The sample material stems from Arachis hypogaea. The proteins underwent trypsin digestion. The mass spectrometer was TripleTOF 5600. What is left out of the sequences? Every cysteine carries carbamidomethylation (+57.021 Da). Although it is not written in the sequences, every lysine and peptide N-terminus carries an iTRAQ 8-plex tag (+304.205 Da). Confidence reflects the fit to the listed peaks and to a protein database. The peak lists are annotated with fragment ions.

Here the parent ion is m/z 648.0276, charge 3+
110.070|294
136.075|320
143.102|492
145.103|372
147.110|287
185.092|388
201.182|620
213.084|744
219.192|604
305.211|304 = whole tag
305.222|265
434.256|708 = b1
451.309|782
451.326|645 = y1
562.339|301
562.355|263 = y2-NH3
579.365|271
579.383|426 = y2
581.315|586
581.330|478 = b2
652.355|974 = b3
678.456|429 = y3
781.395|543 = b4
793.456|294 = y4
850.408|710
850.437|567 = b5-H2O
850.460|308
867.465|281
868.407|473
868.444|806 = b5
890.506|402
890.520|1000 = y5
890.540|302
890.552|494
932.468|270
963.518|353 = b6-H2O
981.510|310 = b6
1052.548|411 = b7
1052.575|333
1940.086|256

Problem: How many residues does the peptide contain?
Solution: Peptide length = 12 residues.

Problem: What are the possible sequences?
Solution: EFAESLAPDVQK [secure, 99%]